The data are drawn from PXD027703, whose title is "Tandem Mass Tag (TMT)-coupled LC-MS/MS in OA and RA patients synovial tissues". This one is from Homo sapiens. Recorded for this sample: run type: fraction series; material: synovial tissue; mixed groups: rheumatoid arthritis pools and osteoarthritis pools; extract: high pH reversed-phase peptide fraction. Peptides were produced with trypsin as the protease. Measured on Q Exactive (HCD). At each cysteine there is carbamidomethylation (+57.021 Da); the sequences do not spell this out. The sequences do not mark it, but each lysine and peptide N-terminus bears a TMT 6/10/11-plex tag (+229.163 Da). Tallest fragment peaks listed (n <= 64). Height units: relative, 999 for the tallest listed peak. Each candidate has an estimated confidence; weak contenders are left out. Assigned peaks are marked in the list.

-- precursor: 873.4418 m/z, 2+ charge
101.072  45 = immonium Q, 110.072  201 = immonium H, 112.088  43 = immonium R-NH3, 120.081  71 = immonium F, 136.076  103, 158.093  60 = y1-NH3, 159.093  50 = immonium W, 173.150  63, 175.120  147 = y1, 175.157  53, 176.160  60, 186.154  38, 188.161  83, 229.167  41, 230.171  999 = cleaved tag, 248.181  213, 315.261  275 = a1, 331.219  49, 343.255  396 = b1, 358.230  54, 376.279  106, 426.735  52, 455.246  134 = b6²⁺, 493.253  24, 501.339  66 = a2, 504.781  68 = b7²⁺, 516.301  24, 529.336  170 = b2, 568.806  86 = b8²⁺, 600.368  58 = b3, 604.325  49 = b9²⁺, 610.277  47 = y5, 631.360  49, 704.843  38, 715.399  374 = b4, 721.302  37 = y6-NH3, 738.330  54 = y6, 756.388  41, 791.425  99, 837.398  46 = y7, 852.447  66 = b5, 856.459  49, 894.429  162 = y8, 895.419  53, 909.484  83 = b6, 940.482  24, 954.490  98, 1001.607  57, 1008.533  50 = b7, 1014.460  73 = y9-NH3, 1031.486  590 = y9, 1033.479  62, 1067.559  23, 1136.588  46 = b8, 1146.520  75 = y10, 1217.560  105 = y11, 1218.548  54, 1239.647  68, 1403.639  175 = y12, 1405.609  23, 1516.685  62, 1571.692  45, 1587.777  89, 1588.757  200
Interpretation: LWADHGVQACFGR (prob. 0.99)
Chemical formula: C75[13C]4H117N22[15N]O20S
Error: +1.1 ppm
Share of listed intensity explained: 70%
Bonds covered: 10 of 12
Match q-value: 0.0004
Protein match: Guanine nucleotide-binding protein G(i) subunit alpha-2 (GNAI2, P04899)
Location: 131-143
Species: Homo sapiens
Neutral mass: 1744.869 Da
Order not fixed by the main ion series: C10-G12